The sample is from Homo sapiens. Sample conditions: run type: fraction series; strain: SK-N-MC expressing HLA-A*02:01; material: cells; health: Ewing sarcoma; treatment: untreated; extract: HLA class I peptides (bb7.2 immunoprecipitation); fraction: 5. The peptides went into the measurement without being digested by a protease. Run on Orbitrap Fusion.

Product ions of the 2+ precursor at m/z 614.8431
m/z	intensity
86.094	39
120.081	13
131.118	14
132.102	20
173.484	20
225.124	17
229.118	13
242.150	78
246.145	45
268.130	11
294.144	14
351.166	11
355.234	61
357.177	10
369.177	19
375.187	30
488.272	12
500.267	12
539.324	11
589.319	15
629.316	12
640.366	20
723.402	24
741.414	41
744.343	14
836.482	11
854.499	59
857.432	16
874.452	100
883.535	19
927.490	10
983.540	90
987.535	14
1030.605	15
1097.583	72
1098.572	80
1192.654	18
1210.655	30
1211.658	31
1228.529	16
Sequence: LQLPSTTIENI (high)
Modified residues: none; Molecular formula: C54H93N13O19; Monoisotopic mass: 1227.6711 Da; Explained intensity: 74%; Bond coverage: 8 of 10; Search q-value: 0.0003; Source protein: Ubiquitin-associated protein 2 (UBAP2, Q5T6F2); Protein's organism: Homo sapiens; Precursor neutral mass: 1227.672 Da
Peak identities:
874.452 → y8
983.540 → b9
1098.572 → y10-NH3
242.150 → b2
1097.583 → b10
355.234 → b3
854.499 → b8
246.145 → y2
741.414 → b7
375.187 → y3
723.402 → b7-H2O
640.366 → b6
132.102 → y1
225.124 → b2-NH3
857.432 → y8-NH3
589.319 → y5
987.535 → y9
229.118 → y2-NH3
488.272 → y4
629.316 → internal-PSTTIE
539.324 → b5
836.482 → b8-H2O
357.177 → y3-H2O